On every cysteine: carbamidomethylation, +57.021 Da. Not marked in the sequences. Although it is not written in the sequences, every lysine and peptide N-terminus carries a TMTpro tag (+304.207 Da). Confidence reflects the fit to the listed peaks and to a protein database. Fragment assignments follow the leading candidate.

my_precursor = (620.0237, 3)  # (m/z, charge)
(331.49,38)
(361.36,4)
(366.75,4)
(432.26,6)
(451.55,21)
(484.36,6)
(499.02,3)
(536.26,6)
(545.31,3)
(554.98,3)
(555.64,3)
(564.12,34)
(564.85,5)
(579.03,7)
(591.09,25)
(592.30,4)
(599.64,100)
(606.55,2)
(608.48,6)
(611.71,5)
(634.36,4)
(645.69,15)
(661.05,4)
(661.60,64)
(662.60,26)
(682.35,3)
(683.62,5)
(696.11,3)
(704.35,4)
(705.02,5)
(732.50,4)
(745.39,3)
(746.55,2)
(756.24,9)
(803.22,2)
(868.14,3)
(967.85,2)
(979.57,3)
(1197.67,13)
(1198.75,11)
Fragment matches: y1 451.55, y3 661.60, y3^2+ 331.49, y4 732.50, b3 634.36, b7 979.57, b8^2+ 564.12, b9 1197.67, b9^2+ 599.64, b8-H2O^2+ 554.98, a3 606.55, y3 13C 662.60, b9 13C 1198.75
Top hit: SLESGSNFAPLK
Assignment confidence: 99%
Competing matches: n/a
Modified residues: only the fixed ones | Molecular formula: C71[13C]14H138N16[15N]4O25 | Calculated monoisotopic mass: 1857.0493 Da | Mass error: -0.0 ppm | Intensity explained: 69% | Protein: Tumor necrosis factor alpha-induced protein 3 (Tnfaip3, Q60769) | Residues: 217-228 | Protein's organism: Mus musculus | Observed mass: 1857.049 Da

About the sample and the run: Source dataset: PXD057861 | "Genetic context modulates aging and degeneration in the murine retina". Organism(s): Mus musculus. The digest was prepared with trypsin. Spectra from Orbitrap Eclipse, fragmentation method CID. Expect fragment mass errors of up to 0.5 m/z.